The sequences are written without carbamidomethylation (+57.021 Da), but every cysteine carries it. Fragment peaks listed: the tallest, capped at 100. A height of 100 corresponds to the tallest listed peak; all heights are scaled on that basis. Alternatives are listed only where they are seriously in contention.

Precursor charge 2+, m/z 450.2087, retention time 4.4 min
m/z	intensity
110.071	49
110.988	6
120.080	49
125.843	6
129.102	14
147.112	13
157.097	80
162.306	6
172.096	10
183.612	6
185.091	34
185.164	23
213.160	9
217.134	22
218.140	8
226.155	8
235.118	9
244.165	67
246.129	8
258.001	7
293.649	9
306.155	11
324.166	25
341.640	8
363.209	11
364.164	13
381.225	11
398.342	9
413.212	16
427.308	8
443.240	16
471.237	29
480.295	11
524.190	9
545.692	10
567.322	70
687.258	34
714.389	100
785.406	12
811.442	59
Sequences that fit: {"LVYCCGK": "probable, 90%"}
Modifications: only the fixed ones
Share of listed intensity explained: 13%
Measured neutral mass: 898.403 Da
Order not shown by the fragments: L1-V2, C5-G6
Fragment matches: y1-H2O 129.102; y1 147.112; a2 185.164; b2 213.160; y3 364.164; y4 524.190; y5 687.258

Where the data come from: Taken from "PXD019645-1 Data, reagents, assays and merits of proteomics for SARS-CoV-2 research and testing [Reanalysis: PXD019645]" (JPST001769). Protease for the digest: trypsin. The mass spectrometer was Orbitrap Fusion Lumos.